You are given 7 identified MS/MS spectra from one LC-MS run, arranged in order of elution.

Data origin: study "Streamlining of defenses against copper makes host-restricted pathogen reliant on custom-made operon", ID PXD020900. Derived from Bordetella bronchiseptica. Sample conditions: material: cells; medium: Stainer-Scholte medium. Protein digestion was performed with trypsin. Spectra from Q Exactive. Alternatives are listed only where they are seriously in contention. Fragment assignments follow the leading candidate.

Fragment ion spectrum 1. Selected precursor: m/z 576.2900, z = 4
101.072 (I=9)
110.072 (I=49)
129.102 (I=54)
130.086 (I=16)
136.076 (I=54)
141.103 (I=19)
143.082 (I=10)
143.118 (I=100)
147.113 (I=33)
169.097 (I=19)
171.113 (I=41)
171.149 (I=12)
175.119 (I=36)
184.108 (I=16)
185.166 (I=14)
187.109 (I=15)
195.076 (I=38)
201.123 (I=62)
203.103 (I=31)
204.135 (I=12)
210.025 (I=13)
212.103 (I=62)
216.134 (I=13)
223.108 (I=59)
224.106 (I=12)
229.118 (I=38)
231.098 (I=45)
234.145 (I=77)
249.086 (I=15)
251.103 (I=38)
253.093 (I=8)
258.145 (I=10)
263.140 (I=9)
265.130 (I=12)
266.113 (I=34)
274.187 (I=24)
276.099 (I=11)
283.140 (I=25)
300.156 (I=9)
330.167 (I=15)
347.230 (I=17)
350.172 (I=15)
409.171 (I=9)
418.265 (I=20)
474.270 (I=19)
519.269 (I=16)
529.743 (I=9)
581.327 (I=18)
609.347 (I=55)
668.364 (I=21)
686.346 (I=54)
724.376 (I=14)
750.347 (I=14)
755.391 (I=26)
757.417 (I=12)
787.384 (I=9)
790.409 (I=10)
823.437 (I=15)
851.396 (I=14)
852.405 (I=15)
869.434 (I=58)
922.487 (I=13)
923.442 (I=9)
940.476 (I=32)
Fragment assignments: 110.072 = Imm-H | 136.076 = Imm-Y | 143.118 = a2 | 171.113 = b2 | 175.119 = y1 | 258.145 = b3 | 274.187 = y2 | 300.156 = internal AEV | 350.172 = internal VSY | 474.270 = y4 | 686.346 = y6
Assignment: AVSYVAAAAHDKGTHHPDAEVR - 90%
Modifications: none; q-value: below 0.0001; Neutral mass: 2301.131 Da; Order not fixed by the main ion series: A1-V2, Y4-H16, P17-D18, A19-E20
Apparently also in the isolation window: NPANSSYAISK [z=2] - 147.113 = y1 | 212.103 = b2 | 234.145 = y2 | 283.140 = b3 | 347.230 = y3 | 418.265 = y4 | 581.327 = y5 | 668.364 = y6 | 755.391 = y7 | 869.434 = y8 | 940.476 = y9

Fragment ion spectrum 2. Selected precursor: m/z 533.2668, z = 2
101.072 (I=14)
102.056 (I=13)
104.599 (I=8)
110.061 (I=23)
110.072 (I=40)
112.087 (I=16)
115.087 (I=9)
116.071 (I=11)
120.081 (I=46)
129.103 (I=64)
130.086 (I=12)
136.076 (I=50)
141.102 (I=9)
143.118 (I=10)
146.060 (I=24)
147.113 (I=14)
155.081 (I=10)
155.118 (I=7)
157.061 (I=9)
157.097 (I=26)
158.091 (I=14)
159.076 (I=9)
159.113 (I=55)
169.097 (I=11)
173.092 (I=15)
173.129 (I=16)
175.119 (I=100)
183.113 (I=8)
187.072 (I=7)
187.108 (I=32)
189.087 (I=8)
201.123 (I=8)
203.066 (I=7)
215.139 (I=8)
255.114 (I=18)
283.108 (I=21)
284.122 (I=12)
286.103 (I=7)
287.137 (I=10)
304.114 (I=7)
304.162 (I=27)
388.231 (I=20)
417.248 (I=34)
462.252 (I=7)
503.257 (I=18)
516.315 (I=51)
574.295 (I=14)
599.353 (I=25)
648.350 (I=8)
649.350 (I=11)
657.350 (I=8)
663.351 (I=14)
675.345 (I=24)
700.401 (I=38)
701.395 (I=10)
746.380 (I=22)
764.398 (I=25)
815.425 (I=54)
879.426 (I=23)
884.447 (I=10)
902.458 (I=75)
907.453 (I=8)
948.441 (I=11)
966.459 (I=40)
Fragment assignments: 102.056 = Imm-E | 112.087 = Imm-R-NH3 | 158.091 = y1-NH3 | 159.113 = a2 | 169.097 = b2-H2O | 175.119 = y1 | 187.108 = b2 | 284.122 = b3-H2O | 286.103 = internal SDT-H2O | 287.137 = y2-NH3 | 304.114 = internal SDT | 304.162 = y2 | 417.248 = y3 | 516.315 = y4 | 599.353 = y5-CH4SO | 663.351 = y5 | 700.401 = y6-CH4SO | 764.398 = y6 | 815.425 = y7-CH4SO | 879.426 = y7 | 902.458 = y8-CH4SO | 948.441 = y8-H2O | 966.459 = y8
Assignment: VSDTM[Oxidation]VIER - 99%
Modifications: oxidation on M5; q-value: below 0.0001; Neutral mass: 1064.519 Da; Order not fixed by the main ion series: none

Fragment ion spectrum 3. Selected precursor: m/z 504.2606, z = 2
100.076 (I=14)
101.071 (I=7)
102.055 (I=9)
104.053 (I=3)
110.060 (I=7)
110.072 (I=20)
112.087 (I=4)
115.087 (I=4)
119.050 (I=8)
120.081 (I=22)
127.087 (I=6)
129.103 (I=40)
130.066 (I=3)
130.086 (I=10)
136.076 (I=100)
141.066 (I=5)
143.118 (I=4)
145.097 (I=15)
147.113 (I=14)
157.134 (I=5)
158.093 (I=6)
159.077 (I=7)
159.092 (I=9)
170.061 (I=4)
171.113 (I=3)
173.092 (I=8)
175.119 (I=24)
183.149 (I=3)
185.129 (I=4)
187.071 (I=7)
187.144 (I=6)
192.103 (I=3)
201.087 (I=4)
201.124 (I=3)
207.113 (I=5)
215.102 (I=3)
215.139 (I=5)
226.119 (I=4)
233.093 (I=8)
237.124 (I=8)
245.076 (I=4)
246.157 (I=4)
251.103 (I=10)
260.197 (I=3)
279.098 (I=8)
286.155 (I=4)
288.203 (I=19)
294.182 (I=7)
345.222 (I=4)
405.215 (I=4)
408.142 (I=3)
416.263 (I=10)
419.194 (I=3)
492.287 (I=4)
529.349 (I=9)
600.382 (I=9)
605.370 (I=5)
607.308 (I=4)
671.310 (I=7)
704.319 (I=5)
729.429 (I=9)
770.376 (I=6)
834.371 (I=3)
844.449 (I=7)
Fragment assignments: 102.055 = Imm-E | 112.087 = Imm-R-NH3 | 136.076 = Imm-Y | 158.093 = y1-NH3 | 175.119 = y1 | 246.157 = y2 | 251.103 = a2 | 279.098 = b2 | 345.222 = y3 | 408.142 = b3 | 416.263 = y4 | 529.349 = y5 | 600.382 = y6 | 729.429 = y7 | 844.449 = y8
Assignment: YDEALAVAR - 99%
Modifications: none; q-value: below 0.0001; Neutral mass: 1006.507 Da; Order not fixed by the main ion series: none

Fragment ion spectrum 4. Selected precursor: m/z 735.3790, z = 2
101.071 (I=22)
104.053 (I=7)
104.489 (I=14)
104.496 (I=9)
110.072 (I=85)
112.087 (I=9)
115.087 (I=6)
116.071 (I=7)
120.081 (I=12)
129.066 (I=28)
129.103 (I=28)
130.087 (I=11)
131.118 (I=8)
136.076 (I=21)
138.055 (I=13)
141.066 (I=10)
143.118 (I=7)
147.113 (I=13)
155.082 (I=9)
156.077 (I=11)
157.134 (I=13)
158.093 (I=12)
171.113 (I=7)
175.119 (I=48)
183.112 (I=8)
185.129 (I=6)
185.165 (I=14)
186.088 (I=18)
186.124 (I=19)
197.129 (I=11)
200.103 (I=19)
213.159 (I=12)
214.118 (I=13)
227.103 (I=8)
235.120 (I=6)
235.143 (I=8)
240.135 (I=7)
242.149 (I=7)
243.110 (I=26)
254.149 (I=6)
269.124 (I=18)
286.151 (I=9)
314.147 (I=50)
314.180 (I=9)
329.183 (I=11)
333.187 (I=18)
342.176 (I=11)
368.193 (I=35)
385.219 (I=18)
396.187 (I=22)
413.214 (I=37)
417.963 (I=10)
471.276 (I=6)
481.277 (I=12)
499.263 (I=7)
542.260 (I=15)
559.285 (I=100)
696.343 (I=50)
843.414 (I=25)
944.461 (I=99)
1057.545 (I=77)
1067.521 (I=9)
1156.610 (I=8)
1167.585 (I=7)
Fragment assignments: 101.071 = a2 | 110.072 = Imm-H | 112.087 = Imm-R-NH3 | 120.081 = Imm-F | 129.066 = b2 | 158.093 = y1-NH3 | 175.119 = y1 | 185.165 = internal VI-CO | 186.088 = internal AN | 186.124 = internal NV-CO | 200.103 = b3 | 213.159 = internal VI | 214.118 = internal NV | 227.103 = internal PE | 235.120 = internal HP | 243.110 = internal GAN | 286.151 = a4 | 314.147 = b4 | 333.187 = y3 | 342.176 = internal GANV | 385.219 = a5 | 396.187 = b5-NH3 | 413.214 = b5 | 499.263 = internal ITFH | 542.260 = y5-NH3 | 559.285 = y5 | 696.343 = y6 | 843.414 = y7 | 944.461 = y8 | 1057.545 = y9 | 1156.610 = y10
Assignment: AGANVITFHPEASR - 99%
Modifications: none; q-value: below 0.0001; Neutral mass: 1468.743 Da; Order not fixed by the main ion series: A1-G2, P10-E11, A12-S13

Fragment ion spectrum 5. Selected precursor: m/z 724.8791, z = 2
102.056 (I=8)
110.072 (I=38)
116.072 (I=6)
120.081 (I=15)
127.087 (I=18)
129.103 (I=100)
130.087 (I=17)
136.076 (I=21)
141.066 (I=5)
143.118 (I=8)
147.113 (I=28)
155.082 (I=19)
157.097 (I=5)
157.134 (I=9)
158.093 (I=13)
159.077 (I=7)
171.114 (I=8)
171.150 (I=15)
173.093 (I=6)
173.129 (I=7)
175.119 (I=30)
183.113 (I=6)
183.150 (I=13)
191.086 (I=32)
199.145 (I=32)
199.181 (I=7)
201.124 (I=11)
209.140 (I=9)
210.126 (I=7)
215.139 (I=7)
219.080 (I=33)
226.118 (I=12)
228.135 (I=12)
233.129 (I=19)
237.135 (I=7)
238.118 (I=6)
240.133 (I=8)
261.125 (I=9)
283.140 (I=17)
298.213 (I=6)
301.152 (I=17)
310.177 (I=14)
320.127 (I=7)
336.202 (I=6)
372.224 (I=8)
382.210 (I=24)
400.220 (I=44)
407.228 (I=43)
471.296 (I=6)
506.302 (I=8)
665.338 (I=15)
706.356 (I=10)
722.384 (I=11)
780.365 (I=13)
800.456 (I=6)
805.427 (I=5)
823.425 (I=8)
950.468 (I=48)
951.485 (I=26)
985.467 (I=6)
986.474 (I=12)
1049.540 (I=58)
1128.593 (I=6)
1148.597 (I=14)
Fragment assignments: 120.081 = Imm-F | 158.093 = y1-NH3 | 175.119 = y1 | 283.140 = b3-H2O | 301.152 = b3 | 372.224 = a4 | 382.210 = b4-H2O | 400.220 = b4 | 665.338 = y6 | 780.365 = y7 | 950.468 = y9 | 1049.540 = y10
Assignment: GDKVVGIDNFATGR - 90%
Modifications: none; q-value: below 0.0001; Neutral mass: 1447.744 Da; Order not fixed by the main ion series: G1-K3, G6-I7, N9-G13

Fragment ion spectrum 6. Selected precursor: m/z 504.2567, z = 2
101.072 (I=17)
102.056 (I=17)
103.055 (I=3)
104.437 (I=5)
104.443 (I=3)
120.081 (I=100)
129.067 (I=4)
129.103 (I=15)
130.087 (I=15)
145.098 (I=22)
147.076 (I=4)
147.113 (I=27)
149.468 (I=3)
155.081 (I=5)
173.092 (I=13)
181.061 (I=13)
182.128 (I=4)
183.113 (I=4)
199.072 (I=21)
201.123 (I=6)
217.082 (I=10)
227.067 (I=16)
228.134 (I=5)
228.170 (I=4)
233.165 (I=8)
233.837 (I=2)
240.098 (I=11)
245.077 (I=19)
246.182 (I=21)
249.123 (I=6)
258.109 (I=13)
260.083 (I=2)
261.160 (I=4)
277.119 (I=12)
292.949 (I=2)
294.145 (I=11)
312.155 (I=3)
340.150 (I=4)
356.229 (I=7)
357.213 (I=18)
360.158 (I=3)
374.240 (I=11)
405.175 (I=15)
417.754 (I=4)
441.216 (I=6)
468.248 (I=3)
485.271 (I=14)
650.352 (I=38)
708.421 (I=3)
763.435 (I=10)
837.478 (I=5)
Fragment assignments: 101.072 = Imm-Q | 102.056 = a1 | 120.081 = Imm-F | 129.103 = y1-H2O | 130.087 = y1-NH3 | 147.113 = y1 | 217.082 = a2 | 227.067 = b2-H2O | 228.134 = internal QV | 228.170 = y2-H2O | 233.165 = internal LF-CO | 240.098 = internal EQ-H2O | 245.077 = b2 | 246.182 = y2 | 249.123 = internal FE-CO | 258.109 = internal EQ | 261.160 = internal LF | 277.119 = internal FE | 340.150 = b3-H2O | 356.229 = y3-H2O | 357.213 = y3-NH3 | 374.240 = y3 | 405.175 = internal FEQ | 485.271 = y4-H2O | 650.352 = y5 | 763.435 = y6
Assignment: EDLFEQVK - 99%
Modifications: none; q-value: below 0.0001; Neutral mass: 1006.499 Da; Order not fixed by the main ion series: E1-D2, F4-E5

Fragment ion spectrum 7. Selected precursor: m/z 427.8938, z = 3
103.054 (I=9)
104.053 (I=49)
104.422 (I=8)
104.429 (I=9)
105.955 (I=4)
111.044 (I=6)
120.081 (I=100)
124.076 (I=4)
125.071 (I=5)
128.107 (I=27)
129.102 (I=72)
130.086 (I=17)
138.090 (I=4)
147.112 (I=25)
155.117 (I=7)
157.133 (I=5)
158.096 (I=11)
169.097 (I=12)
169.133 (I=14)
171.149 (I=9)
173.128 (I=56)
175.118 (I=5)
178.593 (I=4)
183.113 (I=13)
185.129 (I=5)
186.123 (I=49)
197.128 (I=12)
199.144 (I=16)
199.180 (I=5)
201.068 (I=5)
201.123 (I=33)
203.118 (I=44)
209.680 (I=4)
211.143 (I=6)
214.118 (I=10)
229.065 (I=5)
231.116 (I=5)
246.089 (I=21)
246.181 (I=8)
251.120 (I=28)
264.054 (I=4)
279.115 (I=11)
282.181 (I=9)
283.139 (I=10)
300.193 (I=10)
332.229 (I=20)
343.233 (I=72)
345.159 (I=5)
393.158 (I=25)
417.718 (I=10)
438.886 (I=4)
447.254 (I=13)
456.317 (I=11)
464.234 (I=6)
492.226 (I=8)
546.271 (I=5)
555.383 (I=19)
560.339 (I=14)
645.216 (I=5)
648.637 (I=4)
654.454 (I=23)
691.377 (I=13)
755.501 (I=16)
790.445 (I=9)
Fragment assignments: 104.053 = Imm-M | 120.081 = Imm-F | 129.102 = y1-H2O | 130.086 = y1-NH3 | 147.112 = y1 | 251.120 = a2 | 279.115 = b2 | 332.229 = y3 | 345.159 = internal MNV | 393.158 = b3 | 447.254 = y4 | 464.234 = a4 | 492.226 = b4 | 560.339 = y5 | 691.377 = y6 | 790.445 = y7
Assignment: FMNVVMLDGKK - 99%
Modifications: none; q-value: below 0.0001; Neutral mass: 1280.660 Da; Order not fixed by the main ion series: F1-M2, G9-K10
Apparently also in the isolation window: VTVVLPVK [z=2] - 201.123 = b2 | 246.181 = y2 | 300.193 = b3 | 343.233 = y3 | 456.317 = y4 | 555.383 = y5 | 654.454 = y6 | 755.501 = y7